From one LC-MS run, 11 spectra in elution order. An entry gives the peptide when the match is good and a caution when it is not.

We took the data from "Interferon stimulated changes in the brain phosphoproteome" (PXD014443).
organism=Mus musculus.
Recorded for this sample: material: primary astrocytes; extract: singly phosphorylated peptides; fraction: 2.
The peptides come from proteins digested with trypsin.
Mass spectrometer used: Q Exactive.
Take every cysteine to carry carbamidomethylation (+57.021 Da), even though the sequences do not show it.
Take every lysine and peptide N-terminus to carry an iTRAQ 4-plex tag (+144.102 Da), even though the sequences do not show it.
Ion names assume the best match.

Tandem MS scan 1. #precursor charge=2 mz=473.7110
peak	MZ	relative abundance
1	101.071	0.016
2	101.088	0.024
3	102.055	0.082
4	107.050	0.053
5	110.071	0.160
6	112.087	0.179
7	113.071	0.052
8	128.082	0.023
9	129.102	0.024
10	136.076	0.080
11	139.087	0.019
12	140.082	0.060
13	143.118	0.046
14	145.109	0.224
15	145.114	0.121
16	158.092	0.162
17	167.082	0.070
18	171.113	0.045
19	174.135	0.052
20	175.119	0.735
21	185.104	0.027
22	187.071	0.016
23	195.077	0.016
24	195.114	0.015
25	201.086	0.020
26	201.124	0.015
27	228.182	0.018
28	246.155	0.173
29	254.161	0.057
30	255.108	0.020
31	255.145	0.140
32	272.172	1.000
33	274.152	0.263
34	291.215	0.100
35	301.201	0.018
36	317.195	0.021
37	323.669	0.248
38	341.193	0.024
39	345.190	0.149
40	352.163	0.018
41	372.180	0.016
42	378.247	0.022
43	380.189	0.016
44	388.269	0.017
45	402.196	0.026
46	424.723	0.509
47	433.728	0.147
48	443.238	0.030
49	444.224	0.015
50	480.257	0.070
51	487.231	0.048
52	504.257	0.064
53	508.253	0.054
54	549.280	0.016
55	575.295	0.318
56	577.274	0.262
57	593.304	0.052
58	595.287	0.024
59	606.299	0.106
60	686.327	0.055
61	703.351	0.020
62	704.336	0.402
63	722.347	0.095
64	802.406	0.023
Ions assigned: none
Potential peptides: unassigned

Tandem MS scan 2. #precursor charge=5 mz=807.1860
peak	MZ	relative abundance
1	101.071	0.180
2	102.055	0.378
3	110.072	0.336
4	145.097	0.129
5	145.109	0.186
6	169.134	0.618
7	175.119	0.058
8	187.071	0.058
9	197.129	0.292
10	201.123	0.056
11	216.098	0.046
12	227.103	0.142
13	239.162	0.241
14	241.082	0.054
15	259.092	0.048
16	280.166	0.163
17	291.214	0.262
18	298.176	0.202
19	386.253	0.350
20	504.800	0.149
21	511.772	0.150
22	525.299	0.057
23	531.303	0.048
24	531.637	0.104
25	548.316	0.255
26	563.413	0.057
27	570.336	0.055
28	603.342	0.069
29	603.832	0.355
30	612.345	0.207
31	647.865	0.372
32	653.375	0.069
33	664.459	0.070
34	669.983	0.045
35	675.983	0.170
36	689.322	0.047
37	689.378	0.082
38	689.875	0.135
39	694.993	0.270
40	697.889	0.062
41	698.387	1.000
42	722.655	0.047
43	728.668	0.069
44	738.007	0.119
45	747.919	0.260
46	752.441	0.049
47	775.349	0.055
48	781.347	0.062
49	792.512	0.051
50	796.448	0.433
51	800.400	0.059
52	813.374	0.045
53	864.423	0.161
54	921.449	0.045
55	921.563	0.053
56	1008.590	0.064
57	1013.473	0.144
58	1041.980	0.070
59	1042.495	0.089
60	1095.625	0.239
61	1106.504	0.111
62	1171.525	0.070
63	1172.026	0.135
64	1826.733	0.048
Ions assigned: none
Potential peptides: no peptide assigned

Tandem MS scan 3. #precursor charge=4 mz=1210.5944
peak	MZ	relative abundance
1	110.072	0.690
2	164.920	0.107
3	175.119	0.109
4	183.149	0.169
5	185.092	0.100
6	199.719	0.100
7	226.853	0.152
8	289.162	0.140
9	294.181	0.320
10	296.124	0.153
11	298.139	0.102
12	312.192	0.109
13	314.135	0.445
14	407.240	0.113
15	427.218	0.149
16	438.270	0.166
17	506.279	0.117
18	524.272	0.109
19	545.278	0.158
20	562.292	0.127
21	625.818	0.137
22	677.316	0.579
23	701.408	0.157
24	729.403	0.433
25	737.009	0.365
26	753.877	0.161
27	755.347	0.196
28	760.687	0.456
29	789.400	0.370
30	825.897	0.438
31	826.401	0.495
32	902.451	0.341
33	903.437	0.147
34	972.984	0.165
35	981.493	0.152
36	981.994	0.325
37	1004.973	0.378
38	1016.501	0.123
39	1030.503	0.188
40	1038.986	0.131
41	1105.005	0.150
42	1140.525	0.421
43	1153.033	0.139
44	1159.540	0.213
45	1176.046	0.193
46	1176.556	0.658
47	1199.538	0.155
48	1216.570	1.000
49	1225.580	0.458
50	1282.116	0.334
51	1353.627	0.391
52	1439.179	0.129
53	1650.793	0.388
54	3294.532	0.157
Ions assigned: none
Potential peptides: unassigned

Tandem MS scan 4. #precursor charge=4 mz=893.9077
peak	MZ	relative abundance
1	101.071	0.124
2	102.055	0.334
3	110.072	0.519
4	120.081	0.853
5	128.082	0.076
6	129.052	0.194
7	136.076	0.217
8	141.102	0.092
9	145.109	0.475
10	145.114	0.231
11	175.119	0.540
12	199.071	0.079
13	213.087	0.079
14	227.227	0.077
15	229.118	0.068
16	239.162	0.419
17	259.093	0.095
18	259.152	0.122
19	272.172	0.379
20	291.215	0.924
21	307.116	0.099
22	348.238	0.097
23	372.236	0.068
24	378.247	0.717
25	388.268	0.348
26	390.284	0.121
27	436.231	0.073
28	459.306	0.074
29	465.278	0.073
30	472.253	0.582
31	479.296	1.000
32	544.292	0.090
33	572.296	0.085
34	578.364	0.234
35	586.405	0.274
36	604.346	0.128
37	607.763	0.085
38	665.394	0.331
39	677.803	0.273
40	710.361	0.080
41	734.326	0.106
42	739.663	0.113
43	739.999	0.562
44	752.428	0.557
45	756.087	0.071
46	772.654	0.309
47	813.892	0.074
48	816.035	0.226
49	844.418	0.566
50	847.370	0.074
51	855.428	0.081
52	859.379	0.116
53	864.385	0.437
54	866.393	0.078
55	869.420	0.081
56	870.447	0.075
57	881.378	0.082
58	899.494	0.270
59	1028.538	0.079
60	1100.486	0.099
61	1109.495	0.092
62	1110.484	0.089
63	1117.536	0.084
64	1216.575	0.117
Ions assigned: none
Potential peptides: unassigned

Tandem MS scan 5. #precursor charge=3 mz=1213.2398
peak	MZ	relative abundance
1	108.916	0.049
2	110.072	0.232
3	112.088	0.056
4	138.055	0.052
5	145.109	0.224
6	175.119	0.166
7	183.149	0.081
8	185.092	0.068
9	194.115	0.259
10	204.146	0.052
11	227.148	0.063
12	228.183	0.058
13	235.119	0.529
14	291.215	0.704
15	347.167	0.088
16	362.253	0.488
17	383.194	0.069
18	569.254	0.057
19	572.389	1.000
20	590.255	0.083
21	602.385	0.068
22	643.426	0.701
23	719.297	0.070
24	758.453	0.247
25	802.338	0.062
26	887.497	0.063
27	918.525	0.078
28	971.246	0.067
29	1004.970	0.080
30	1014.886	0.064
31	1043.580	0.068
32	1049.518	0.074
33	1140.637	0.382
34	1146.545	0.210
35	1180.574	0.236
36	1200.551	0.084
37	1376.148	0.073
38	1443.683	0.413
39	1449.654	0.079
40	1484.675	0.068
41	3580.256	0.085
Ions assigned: none
Potential peptides: no reliable match

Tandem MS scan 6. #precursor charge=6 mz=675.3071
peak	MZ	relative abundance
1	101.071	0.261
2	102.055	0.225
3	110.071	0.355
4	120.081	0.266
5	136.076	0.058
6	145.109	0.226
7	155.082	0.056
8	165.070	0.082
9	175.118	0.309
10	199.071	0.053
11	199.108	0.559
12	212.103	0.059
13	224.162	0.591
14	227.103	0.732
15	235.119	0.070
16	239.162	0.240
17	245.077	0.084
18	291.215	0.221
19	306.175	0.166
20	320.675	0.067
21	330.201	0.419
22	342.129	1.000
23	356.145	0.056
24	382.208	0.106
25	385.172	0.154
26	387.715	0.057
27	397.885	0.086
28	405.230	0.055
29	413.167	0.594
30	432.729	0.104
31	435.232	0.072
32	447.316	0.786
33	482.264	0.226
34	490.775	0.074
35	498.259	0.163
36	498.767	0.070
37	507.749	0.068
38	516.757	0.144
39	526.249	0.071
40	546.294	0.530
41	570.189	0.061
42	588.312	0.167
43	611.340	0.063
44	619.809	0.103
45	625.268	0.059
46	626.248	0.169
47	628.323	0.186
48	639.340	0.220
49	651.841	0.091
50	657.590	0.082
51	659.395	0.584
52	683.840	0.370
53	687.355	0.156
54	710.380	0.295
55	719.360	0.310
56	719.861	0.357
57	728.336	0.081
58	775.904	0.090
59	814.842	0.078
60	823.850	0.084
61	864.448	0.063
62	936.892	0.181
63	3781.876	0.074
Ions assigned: none
Potential peptides: no confident match

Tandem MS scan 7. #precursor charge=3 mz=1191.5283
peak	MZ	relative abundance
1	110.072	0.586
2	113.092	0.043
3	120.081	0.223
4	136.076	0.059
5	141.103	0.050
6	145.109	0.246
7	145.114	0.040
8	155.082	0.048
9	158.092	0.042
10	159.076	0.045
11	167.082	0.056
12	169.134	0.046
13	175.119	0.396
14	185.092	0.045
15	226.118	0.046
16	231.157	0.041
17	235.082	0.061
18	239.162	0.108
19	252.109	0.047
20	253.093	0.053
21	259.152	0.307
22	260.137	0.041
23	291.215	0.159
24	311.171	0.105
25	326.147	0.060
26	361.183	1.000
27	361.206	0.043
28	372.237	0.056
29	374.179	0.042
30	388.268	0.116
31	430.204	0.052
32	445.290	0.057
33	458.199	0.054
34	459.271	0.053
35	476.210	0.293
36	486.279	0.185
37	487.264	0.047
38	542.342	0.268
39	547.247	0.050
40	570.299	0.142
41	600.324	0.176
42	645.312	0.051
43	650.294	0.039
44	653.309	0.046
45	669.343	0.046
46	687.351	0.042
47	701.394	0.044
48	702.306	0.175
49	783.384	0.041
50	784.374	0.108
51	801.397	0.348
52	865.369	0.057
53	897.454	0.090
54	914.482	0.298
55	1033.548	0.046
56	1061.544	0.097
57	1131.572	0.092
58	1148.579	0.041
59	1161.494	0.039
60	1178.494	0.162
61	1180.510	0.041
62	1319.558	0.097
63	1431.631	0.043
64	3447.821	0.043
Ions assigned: none
Potential peptides: unidentified

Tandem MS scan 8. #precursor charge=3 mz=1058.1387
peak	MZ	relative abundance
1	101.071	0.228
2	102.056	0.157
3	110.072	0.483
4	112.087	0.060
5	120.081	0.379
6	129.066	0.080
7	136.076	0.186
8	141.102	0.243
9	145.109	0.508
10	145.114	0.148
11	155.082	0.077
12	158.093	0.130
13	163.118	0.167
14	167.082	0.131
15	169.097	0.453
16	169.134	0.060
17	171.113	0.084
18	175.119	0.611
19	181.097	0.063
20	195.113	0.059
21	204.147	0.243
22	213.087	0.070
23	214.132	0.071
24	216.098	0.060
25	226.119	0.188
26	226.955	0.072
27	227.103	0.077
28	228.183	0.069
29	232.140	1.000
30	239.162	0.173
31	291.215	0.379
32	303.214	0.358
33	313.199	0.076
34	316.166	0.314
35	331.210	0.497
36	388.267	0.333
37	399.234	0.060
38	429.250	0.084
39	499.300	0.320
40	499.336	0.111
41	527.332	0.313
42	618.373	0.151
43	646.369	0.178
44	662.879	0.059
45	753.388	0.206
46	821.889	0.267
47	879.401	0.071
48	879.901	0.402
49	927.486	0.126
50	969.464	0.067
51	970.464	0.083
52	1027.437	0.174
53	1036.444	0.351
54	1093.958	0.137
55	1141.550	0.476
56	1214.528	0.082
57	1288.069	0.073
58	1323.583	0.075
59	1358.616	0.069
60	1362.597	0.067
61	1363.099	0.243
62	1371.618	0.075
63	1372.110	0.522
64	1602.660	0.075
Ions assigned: none
Potential peptides: no reliable match

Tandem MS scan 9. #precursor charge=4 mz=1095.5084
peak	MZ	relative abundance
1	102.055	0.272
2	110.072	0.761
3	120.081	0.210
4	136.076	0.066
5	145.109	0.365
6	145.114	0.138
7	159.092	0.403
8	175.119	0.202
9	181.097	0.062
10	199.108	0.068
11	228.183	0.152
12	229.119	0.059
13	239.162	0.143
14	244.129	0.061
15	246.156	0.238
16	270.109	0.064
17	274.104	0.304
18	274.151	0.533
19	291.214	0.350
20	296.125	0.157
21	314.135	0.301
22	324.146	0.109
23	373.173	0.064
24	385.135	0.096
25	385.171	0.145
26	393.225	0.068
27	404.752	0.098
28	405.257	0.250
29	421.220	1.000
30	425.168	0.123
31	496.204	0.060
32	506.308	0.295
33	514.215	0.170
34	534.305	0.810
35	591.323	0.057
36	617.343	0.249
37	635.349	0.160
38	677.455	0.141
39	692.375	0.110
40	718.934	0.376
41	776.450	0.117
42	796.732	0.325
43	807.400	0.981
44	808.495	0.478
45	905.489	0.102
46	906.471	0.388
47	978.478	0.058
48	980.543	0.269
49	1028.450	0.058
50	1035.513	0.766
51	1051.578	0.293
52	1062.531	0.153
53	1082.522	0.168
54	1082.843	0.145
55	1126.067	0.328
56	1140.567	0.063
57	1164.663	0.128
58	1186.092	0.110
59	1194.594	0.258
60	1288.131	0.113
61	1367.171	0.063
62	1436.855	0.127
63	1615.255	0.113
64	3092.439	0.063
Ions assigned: none
Potential peptides: no reliable match

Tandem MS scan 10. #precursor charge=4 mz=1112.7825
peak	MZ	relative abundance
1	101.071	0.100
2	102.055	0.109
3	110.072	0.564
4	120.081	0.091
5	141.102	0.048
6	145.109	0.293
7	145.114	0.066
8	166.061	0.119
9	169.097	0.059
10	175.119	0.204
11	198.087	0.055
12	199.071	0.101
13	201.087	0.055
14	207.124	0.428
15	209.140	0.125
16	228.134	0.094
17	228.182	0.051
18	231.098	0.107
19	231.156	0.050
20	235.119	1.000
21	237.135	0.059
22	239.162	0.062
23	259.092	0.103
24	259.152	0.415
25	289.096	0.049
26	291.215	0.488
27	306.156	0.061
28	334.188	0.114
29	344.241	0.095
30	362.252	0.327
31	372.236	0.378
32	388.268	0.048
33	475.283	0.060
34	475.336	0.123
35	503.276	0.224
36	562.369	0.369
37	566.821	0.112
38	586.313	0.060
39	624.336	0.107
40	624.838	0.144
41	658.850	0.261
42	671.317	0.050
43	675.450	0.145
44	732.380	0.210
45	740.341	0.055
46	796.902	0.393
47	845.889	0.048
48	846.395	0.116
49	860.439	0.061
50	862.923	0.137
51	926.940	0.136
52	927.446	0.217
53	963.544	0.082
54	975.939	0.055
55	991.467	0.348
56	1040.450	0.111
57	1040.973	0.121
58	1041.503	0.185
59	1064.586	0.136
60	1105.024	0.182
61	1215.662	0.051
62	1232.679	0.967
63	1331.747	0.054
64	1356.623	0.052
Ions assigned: none
Potential peptides: unknown

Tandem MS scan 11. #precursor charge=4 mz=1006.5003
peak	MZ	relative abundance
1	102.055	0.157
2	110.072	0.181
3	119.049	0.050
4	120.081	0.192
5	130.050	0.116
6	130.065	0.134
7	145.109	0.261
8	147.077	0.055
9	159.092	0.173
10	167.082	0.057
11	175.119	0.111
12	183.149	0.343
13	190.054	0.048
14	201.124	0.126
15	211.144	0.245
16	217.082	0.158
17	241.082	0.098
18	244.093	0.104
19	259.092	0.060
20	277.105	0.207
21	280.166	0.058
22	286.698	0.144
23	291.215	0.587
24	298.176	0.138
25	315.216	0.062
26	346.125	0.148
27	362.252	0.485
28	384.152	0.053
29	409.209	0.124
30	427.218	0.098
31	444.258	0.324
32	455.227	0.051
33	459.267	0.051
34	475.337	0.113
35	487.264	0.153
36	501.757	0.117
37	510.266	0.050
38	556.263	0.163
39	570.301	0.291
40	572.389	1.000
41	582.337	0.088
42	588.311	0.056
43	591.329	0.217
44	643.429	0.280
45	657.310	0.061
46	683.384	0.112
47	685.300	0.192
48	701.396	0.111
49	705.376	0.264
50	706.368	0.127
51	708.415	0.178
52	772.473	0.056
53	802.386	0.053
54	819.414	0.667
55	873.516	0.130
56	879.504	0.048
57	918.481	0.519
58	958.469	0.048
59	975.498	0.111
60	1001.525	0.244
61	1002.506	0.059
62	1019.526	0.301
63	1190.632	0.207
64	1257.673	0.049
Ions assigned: none
Potential peptides: not identified